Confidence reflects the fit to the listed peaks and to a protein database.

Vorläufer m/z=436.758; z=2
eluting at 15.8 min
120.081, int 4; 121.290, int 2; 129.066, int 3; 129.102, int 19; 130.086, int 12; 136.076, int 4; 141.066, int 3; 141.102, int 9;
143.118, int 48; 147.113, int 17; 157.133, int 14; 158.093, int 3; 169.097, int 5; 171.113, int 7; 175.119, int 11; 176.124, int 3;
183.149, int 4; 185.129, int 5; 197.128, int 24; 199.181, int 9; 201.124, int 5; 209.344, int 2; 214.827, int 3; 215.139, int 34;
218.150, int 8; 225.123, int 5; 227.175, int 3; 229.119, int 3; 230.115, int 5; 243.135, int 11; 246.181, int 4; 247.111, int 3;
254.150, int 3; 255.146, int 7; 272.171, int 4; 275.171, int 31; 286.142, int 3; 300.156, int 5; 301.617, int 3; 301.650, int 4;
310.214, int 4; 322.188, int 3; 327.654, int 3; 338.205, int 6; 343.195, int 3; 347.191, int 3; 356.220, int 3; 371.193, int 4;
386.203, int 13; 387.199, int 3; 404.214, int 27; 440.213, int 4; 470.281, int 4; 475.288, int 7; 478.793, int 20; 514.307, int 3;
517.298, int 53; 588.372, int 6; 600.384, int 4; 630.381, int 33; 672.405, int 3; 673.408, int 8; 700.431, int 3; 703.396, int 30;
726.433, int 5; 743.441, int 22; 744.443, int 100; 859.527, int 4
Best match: ELILEGAK
Estimated confidence: 99%
Chemical formula: C39H69N9O13; Monoisotopic mass: 871.5015 Da; Bonds covered: 6 of 7; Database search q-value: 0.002; Precursor neutral mass: 871.501 Da; Order not shown by the fragments: E1-L2
Peak identities: 129.102 y1-H2O, 130.086 y1-NH3, 147.113 y1, 201.124 y2-NH3, 215.139 a2, 218.150 y2, 225.123 b2-H2O, 243.135 b2, 275.171 y3, 300.156 internal LEG, 338.205 b3-H2O, 356.220 b3, 371.193 internal LEGA, 386.203 y4-H2O, 404.214 y4, 517.298 y5, 630.381 y6, 726.433 y7-NH3

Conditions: Protease used: trypsin. Setup: Q Exactive HF, HCD.